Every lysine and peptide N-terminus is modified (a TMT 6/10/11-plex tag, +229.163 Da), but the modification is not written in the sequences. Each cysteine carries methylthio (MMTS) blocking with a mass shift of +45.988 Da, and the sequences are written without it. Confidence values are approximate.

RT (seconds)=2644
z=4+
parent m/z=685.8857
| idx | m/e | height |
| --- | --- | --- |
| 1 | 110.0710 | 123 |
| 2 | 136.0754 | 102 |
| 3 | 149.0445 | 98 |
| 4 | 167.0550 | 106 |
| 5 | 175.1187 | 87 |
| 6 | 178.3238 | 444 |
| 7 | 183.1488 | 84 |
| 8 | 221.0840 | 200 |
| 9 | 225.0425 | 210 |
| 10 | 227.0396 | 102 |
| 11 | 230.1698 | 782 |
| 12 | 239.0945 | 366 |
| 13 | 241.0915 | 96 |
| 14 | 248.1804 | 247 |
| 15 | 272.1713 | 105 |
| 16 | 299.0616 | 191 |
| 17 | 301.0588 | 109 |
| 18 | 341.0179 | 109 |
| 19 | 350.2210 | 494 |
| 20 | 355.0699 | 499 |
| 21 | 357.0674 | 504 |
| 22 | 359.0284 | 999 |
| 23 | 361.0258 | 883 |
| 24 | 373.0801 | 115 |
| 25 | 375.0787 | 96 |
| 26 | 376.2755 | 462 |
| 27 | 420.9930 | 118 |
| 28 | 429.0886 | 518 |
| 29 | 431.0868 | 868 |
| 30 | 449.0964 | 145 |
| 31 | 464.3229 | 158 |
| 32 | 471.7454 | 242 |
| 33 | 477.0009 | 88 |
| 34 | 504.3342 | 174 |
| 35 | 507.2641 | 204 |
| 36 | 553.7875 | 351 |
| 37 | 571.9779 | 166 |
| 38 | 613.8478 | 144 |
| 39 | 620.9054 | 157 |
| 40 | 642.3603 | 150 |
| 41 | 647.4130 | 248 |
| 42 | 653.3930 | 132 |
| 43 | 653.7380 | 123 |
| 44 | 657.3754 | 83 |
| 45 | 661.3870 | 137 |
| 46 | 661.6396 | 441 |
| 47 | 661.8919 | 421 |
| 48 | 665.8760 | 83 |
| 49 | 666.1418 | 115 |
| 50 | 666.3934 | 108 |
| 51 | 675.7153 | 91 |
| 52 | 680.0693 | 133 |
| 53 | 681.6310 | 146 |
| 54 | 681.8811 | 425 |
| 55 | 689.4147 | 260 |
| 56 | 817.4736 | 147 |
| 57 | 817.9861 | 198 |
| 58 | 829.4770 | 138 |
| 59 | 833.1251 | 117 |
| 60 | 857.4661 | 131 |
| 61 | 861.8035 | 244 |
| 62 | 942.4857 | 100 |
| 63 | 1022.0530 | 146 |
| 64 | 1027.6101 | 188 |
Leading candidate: VRVDEYDYSKPIQGQQK (confidence 90%)
Modified residues: only the fixed ones | Monoisotopic mass: 2739.5164 Da | Explained intensity: 26% | Bond coverage: 7 of 16 | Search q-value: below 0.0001 | Species: Mus musculus | Measured neutral mass: 2739.514 Da
Identified fragments: 230.17: cleaved tag; 350.22: b4++; 376.28: y1; 681.88: precursor-NH3++++ isotope; 553.79: b7++; 689.41: y4; 817.99: y10++; 1027.61: y7; 504.33: y2; 571.98: b10+++; 817.47: y5; 681.63: precursor-NH3++++; 857.47: b10++; 136.08: imm Y

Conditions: Derived from Mus musculus. Proteolysis was carried out with trypsin. Instrument = Orbitrap Fusion Lumos.